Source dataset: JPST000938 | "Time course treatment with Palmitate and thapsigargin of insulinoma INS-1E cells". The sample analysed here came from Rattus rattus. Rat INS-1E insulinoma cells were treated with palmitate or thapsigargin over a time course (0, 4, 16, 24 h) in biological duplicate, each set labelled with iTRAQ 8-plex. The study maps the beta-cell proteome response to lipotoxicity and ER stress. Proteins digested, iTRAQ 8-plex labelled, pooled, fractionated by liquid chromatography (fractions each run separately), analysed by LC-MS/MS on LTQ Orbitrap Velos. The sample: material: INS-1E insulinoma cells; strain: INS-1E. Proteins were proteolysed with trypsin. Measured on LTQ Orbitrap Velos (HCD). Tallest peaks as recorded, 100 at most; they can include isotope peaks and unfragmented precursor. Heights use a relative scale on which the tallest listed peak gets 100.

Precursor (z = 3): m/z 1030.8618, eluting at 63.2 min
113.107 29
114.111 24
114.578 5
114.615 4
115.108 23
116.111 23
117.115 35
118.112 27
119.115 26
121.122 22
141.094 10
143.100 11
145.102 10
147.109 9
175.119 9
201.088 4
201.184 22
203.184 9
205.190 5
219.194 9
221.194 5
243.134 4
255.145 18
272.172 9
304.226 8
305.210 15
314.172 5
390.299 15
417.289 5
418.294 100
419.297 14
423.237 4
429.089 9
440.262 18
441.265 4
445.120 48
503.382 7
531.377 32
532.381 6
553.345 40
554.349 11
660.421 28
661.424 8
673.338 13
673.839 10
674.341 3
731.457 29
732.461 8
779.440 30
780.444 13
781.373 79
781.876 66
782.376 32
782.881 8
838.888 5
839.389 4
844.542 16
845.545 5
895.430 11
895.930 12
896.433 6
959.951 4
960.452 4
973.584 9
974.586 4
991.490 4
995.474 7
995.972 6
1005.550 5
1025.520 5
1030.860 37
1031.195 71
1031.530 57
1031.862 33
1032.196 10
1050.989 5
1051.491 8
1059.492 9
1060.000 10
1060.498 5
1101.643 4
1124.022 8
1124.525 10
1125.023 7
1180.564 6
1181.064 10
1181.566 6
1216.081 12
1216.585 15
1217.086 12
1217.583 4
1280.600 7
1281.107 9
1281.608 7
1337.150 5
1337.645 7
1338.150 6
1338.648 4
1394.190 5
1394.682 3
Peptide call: [+304.2054]-LIEAIEQAELDSEC[+57.0215]YSRPELPAPR (confidence 99%)
Modifications: an iTRAQ 8-plex tag on the N-terminus and carbamidomethylation on C14
Chemical formula: C127[13C]7H216N35[15N]O45S
Calculated monoisotopic mass: 3089.5646 Da
Matched intensity: 87%
Bond coverage: 17 of 23
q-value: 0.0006
Precursor neutral mass: 3089.564 Da
Interpreted peaks: 113.107 is reporter | 114.111 is reporter | 115.108 is reporter | 116.111 is reporter | 117.115 is reporter | 118.112 is reporter | 119.115 is reporter | 121.122 is reporter | 175.119 is y1 | 201.088 is int(EA) | 243.134 is int(IE) | 255.145 is y2-NH3 | 272.172 is y2 | 305.210 is tag ion | 314.172 is int(IEA) | 390.299 is a1 | 418.294 is b1 | 419.297 is b1+i | 423.237 is y4-NH3 | 440.262 is y4 | 441.265 is y4+i | 503.382 is a2 | 531.377 is b2 | 532.381 is b2+i | 553.345 is y5 | 554.349 is y5+i | 660.421 is b3 | 661.424 is b3+i | 673.338 is y11^2 | 673.839 is y11^2+i | 674.341 is y11^2+2i | 731.457 is b4 | 732.461 is b4+i | 779.440 is y7 | 780.444 is y7+i | 781.373 is y13^2 | 781.876 is y13^2+i | 782.376 is y13^2+2i | 782.881 is y13^2+3i | 838.888 is y14^2 | 839.389 is y14^2+i | 844.542 is b5 | 845.545 is b5+i | 895.430 is y15^2 | 895.930 is y15^2+i | 896.433 is y15^2+2i | 959.951 is y16^2 | 960.452 is y16^2+i | 973.584 is b6 | 974.586 is b6+i | 995.474 is y17^2 | 995.972 is y17^2+i | 1005.550 is y9-NH3 | 1030.860 is precursor^3 | 1031.195 is precursor^3+i | 1031.530 is precursor^3+2i | 1031.862 is precursor^3+3i | 1050.989 is y18-NH3^2 | 1051.491 is y18-NH3^2+i | 1059.492 is y18^2 | 1060.000 is y18^2+i | 1060.498 is y18^2+2i | 1101.643 is b7 | 1124.022 is y19^2 | 1124.525 is y19^2+i | 1125.023 is y19^2+2i | 1180.564 is y20^2 | 1181.064 is y20^2+i | 1181.566 is y20^2+2i | 1216.081 is y21^2 | 1216.585 is y21^2+i | 1217.086 is y21^2+2i | 1217.583 is y21^2+3i | 1280.600 is y22^2 | 1281.107 is y22^2+i | 1281.608 is y22^2+2i | 1337.150 is y23^2 | 1337.645 is y23^2+i | 1338.150 is y23^2+2i | 1338.648 is y23^2+3i